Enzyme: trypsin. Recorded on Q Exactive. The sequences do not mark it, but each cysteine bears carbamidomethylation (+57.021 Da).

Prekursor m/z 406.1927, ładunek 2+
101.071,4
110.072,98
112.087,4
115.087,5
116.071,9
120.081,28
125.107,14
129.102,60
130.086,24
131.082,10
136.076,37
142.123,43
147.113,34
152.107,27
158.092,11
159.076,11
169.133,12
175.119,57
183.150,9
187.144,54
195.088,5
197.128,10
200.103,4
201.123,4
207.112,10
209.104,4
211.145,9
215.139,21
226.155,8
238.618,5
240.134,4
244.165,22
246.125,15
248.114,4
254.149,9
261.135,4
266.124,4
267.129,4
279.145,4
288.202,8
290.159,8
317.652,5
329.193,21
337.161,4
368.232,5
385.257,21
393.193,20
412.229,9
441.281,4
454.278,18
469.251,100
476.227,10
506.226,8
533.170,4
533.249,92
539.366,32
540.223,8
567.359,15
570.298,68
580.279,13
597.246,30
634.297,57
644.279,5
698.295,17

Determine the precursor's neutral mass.
Result 810.371 Da; calc: (m/z − 1.00728) × 2.

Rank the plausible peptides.
LTGM(ox)AM(ox)R, probability 99%

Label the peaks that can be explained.
112.087 Imm-R-NH3, 158.092 y1-NH3, 175.119 y1, 187.144 a2, 197.128 b2-H2O, 215.139 b2, 244.165 a3, 254.149 b3-H2O, 329.193 y3-CH4SO, 393.193 y3, 476.227 y4-CH4SO, 533.249 y5-CH4SO, 540.223 y4, 597.246 y5, 634.297 y6-CH4SO, 698.295 y6

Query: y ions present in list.
y1, y3, y4, y5 and y6.

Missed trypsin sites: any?
None present.